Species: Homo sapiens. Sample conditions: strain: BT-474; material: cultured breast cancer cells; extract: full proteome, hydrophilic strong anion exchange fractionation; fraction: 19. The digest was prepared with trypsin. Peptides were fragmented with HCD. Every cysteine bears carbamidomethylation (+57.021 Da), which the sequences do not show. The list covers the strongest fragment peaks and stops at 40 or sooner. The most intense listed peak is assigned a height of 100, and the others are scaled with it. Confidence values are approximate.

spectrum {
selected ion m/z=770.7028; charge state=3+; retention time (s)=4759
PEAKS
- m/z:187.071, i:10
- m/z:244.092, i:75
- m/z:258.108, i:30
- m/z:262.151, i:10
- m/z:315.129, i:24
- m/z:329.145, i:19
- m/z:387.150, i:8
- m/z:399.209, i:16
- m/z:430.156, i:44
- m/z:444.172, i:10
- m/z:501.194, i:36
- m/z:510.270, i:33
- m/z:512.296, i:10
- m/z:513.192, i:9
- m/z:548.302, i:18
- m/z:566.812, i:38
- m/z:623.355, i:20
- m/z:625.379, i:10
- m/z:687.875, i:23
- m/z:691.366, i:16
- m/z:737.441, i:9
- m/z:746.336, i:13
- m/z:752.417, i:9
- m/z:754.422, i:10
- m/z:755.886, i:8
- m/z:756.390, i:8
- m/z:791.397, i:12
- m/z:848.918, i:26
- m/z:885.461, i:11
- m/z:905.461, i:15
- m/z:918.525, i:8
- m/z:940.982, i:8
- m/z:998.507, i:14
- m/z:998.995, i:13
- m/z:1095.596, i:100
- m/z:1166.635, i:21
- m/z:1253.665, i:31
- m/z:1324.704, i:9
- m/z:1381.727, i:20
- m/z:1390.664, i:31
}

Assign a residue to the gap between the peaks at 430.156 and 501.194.
That is a gap of 71.038, so it matches alanine (A) (residue mass 71.037).

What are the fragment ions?
y2+ +SR (262.151); y3+ +H (399.209); y4+ +L (512.296); y5+ +L (625.379); y6+ +E (754.422); y7+ +M (885.461); y9+ +PL (1095.596); y9++ (548.302); y10+ +A (1166.635); y11+ +S (1253.665); y12+ +A (1324.704); y13+ +G (1381.727); y13++ (691.366); y14++ +E (755.886); y16++ +DA (848.918); y17++ +I (905.461); y18++ +A (940.982); b2+ +[Carbamyl]-EA (244.092); b3+ +A (315.129); b4+ +D (430.156); b5+ +A (501.194); int. AD (187.071); int. AAD (258.108); int. AADA (329.145); y14++ isotope (756.390)

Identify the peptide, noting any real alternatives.
[Carbamyl]-EAADAIDAEGASAPLMELLHSR, 99%

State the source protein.
Junction plakoglobin (JUP, P14923), residues 616 to 637.

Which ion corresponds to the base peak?
Identity of m/z 1095.596: y9+ - the last 9 residues (PLMELLHSR), charge 1+.